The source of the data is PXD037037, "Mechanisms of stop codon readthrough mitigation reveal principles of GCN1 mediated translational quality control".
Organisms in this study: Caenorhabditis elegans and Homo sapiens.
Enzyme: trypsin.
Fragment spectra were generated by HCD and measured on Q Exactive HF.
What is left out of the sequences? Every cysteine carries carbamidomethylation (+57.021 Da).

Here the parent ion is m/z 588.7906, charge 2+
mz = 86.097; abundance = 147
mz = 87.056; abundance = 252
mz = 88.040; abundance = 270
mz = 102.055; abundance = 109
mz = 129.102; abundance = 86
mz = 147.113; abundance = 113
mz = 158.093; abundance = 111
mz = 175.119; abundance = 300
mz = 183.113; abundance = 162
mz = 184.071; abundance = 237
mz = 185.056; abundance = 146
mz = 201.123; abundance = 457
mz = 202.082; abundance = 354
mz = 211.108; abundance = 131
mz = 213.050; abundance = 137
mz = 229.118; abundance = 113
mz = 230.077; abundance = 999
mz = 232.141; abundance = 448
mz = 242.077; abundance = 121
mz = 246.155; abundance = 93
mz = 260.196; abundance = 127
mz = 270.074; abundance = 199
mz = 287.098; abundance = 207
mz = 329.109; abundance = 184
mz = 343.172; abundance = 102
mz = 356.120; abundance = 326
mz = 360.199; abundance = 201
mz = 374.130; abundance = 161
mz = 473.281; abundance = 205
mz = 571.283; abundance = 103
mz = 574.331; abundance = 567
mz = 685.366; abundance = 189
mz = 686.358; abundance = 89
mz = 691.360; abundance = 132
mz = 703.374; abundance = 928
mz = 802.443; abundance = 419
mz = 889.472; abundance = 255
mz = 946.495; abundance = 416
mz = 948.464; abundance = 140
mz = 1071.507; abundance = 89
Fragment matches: 86.097: L/I immonium; 87.056: a1; 88.040: D immonium; 102.055: E immonium; 158.093: y1-NH3; 175.119: y1; 201.123: internal VE-CO; 202.082: a2; 211.108: internal VE-H2O; 213.050: b2-NH3; 229.118: internal VE; 230.077: b2; 246.155: y2; 270.074: b3-NH3; 287.098: b3; 343.172: y3-NH3; 356.120: b4-H2O; 360.199: y3; 374.130: b4; 473.281: y4; 574.331: y5; 685.366: y6-H2O; 703.374: y6; 802.443: y7; 889.472: y8; 946.495: y9
Possible sequences:
* NDGSVETINAR with an M+1 precursor - 0.90
Chemical formula: C46H78N16O20 | Monoisotopic mass: 1174.5578 Da | Share of listed intensity explained: 78% | Precursor neutral mass: 1175.567 Da (M+1 peak)